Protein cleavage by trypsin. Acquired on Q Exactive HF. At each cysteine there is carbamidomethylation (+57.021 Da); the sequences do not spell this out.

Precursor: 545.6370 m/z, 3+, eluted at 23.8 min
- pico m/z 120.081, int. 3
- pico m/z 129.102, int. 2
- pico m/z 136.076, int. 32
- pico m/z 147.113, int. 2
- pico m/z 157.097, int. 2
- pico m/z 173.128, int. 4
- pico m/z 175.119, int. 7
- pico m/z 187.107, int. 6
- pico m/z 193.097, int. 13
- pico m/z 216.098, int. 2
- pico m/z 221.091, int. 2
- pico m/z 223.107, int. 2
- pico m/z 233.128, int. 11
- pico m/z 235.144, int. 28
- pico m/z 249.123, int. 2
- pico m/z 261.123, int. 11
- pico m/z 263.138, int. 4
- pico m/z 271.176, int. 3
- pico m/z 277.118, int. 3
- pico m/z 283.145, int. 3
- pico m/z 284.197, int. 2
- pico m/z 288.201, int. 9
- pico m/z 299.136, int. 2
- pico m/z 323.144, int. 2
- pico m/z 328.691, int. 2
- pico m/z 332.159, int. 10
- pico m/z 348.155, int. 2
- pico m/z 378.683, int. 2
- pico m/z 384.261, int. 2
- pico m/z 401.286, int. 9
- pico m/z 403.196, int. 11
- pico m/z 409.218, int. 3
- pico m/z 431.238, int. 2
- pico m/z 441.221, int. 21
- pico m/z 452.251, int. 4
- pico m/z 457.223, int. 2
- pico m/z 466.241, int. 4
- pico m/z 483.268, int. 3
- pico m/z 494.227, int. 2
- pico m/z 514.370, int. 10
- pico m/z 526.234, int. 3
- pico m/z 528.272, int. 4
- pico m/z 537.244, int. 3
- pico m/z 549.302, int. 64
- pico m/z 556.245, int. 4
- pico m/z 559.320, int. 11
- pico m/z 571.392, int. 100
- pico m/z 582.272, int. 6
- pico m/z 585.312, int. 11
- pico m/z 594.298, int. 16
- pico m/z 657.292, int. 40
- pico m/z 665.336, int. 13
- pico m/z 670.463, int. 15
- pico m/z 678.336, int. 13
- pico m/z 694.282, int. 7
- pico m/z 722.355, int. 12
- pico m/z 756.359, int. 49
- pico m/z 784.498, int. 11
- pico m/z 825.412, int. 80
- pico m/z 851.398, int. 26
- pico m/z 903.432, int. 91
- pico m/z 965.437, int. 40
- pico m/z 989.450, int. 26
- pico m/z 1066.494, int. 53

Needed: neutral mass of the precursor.
1633.889 Da, found by subtracting 1.00728 from the m/z and multiplying the difference by 3.

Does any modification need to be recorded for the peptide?
No, there is none to report.

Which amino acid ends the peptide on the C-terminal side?
Arginine, symbol R.

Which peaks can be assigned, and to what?
- y5, 571.392
- b10, 965.437
- b9, 851.398
- b6, 594.298
- y6, 670.463
- b7, 665.336
- b8, 722.355
- y7, 784.498
- y4, 514.370
- y3, 401.286
- y2, 288.201
- y1, 175.119
- b5, 466.241
- a2, 173.128
- b4, 409.218
- y2-NH3, 271.176
- GLL internal, 284.197
- y3-NH3, 384.261
- HGQ internal, 323.144

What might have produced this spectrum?
SLAHGQAGENVGLLIR
Match confidence: 0.99
Another precursor seems to contribute: GYYSPYFVTDHER (3+), giving b2 221.091, y3 441.221, y4 556.245, y5 657.292, y6 756.359, y7 903.432, y8 1066.494